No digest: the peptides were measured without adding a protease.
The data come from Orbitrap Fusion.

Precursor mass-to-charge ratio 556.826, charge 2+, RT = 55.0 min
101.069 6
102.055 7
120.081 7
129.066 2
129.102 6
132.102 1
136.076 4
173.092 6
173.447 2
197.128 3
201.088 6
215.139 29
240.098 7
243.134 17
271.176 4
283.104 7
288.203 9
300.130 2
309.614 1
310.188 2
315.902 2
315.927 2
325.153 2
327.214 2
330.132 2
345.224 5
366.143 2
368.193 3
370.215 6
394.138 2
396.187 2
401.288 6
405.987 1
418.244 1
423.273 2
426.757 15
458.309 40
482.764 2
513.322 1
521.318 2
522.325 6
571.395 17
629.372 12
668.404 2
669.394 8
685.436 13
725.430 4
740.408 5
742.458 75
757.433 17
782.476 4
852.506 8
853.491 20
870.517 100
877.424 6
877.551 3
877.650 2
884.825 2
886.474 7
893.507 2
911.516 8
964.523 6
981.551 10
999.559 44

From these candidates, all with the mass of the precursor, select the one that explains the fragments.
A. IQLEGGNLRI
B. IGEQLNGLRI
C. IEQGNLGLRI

Candidate C. b and y ions matched: 6 for A, 7 for B and 11 for C.

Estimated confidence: near certain
What each peak is:
mz,ion
102.06,immonium E
132.10,y1
215.14,a2
243.13,b2
271.18,y2-17
288.20,y2
300.13,int. QGN
327.21,int. GLR
401.29,y3
458.31,y4
482.76,b9-17^2+
571.40,y5
668.40,y6-17
685.44,y6
725.43,y7-17
742.46,y7
853.49,y8-17
870.52,y8
964.52,b9-17
981.55,b9
999.56,y9